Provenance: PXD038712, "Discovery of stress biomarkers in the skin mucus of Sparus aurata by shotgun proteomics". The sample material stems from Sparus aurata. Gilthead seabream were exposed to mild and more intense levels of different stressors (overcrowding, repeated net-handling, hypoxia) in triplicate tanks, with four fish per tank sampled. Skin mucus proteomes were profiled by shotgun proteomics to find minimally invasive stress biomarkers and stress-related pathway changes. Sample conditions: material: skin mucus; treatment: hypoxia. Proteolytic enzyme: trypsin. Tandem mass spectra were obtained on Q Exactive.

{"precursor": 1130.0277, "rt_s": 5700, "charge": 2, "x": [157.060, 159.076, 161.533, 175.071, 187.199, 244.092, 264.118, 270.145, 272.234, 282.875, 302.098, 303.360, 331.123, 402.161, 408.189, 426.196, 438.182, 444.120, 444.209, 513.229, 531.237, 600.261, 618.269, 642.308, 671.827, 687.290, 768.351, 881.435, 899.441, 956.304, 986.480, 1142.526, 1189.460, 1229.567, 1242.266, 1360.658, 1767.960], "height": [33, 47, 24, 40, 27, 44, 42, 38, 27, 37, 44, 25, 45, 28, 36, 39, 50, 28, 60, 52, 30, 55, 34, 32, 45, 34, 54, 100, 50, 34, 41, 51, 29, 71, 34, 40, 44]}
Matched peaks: 264.12 y(3); 438.18 y(5); 642.31 b(7); 899.44 b(10); 986.48 b(11); 1360.66 b(15); 159.08 y(2)-18; 768.35 b(9)-18; 881.44 b(10)-18; 1142.53 b(13)-18; 1229.57 b(14)-18; 244.09 int(GEG); 302.10 int(DGE)
Suggested sequence: LLDGEGGGSISSSSLSSSSLSSSSA
Confidence in the match: highly likely
Modifications: none
Formula: C89H151N25O43
Theoretical neutral mass: 2258.0398 Da
Precursor error: +0.5 ppm
Matched intensity: 43%
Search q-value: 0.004
Protein match: Keratin, type I cytoskeletal 13-like (LOC115575999, A0A671WEC4)
Taxon: Sparus aurata
Observed mass: 2258.041 Da
Specificity: one end was not made by the enzyme